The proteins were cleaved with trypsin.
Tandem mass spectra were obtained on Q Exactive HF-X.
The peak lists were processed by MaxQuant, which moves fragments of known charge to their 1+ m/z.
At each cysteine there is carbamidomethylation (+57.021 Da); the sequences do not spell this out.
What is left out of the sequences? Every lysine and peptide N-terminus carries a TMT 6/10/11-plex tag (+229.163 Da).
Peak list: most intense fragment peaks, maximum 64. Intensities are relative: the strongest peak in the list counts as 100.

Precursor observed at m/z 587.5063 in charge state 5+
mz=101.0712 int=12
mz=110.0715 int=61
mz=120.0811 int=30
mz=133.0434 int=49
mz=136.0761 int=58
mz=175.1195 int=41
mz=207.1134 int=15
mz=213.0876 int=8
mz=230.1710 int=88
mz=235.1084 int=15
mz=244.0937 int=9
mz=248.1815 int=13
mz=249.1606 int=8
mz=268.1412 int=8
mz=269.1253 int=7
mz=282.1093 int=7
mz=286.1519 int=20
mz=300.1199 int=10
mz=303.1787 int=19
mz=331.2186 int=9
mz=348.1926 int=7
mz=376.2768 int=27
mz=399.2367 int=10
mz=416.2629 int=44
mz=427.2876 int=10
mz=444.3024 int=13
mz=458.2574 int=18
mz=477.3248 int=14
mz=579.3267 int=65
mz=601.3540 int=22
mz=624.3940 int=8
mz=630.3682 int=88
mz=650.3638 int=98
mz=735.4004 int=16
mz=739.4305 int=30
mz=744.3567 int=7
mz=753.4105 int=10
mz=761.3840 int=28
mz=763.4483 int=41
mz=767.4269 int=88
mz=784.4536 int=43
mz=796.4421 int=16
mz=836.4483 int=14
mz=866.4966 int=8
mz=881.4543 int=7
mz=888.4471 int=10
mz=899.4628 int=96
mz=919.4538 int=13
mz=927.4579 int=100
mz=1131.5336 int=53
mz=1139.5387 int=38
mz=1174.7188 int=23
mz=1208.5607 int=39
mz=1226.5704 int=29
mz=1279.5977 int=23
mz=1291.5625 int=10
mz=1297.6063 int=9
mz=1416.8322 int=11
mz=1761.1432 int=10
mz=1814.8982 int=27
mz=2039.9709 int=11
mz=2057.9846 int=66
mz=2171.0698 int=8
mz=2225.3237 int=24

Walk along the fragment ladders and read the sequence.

The 5+ precursor at m/z 587.5063 corresponds to a neutral mass of 2932.495 Da.

y-ion ladder, read starting at the C-terminus, from H2O plus a proton (19.018):
y1 175.1195: +156.1017 = R
y2 303.1787: +128.0592 = Q
y3 416.2629: +113.0842 = L/I
y4 579.3267: +163.0638 = Y
y5 650.3638: +71.0371 = A
y6 763.4483: +113.0845 = L/I
Last y ion to MH+: 2170.05 = a gap of unknown composition

Beginning at a proton (1.007), read the b ions from the N-terminus:
b1 331.2186: +330.2113 = T with the terminal +229.16
b2 444.3024: +113.0838 = L/I
b ion 630.3682: +186.0658 = a gap (could be W, or A + D, or E + G, in either order)
b ion 767.4269: +137.0587 = H
b ion 927.4579: +160.0310 = C(+57.02)
b ion 1139.5387: +212.0808 = a gap (could be D + P, in either order)
b ion 1226.5704: +87.0317 = S
b ion 1297.6063: +71.0359 = A
b ion 1814.8982: +517.2919 = a gap (could be C(+57.02) + K(+229.16), in either order)
b ion 2057.9846: +243.0864 = a gap (could be D + Q, or E + N, or G + W, in either order)
b ion 2171.0698: +113.0852 = L/I

The steps fix TL<186.0658>HC<212.0808>SA<517.2919><243.0864>LLAYLQR, where a mass stands for residues that they leave open. Read L as L or I.

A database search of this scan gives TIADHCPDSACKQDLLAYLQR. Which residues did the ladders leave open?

186.0658 = AD (calculated 186.064)
212.0808 = PD (calculated 212.080)
517.2919 = C[Carbamidomethyl]K[TMT6plex] (calculated 517.289)
243.0864 = QD (calculated 243.086)
Whole peptide: calculated 2932.494 Da, measured 2932.495.

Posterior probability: 0.99
Labelled peaks:
Q immonium	101.0712
H immonium	110.0715
C(cam) immonium	133.0434
Y immonium	136.0761
y1	175.1195
internal-AY-CO	207.1134
internal-PD	213.0876
tag ion	230.1710
internal-AY	235.1084
internal-QD	244.0937
internal-PDS-H2O	282.1093
y2-NH3	286.1519
internal-PDS	300.1199
y2	303.1787
b1	331.2186
internal-LAY	348.1926
y3-NH3	399.2367
y3	416.2629
b2	444.3024
y4	579.3267
internal-KQD	601.3540
b4	630.3682
y5	650.3638
a5	739.4305
internal-CKQD	761.3840
y6	763.4483
b5	767.4269
internal-PDSACK	888.4471
a6	899.4628
b6	927.4579
b8	1139.5387
b9-H2O	1208.5607
b9	1226.5704
b10-H2O	1279.5977
b10	1297.6063
b12	1814.8982
b14-H2O	2039.9709
b14	2057.9846
b15	2171.0698